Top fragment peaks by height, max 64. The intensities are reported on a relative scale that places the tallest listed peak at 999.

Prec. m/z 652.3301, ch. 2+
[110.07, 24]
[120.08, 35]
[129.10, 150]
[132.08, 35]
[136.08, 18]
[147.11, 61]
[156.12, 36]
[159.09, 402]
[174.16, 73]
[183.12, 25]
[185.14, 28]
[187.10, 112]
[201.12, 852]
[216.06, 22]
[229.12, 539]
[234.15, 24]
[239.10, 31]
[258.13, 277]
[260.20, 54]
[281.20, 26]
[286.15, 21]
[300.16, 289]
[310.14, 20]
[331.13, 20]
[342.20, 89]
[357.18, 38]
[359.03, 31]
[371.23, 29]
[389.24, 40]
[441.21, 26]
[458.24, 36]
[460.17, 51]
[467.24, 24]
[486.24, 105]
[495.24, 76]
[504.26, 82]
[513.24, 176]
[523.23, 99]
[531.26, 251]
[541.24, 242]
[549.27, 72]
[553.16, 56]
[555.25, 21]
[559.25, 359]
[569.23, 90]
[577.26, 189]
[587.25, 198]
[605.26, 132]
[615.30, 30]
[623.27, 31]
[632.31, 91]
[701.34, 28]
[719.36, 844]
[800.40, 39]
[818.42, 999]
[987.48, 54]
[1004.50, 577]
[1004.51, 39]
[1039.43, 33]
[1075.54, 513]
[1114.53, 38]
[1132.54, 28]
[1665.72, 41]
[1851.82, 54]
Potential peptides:
1. DIAWVSQDELK (99%)
Modified residues: none; Elemental formula: C58H90N14O20; Mass error: +0.1 ppm; Intensity explained: 62%; Bonds covered: 7 of 10; Precursor neutral mass: 1302.646 Da
Ion assignments: y1-18 129.10 | y1 147.11 | imm W 159.09 | a2 201.12 | b2 229.12 | internal WV 286.15 | b3 300.16 | internal SQD 331.13 | y3-18 371.23 | y3 389.24 | a4 458.24 | internal SQDE 460.17 | b4 486.24 | y4 504.26 | y5-17 615.30 | y6 719.36 | y7 818.42 | y8-17 987.48 | y8 1004.50 | y9 1075.54

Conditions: The enzyme used for digestion was trypsin.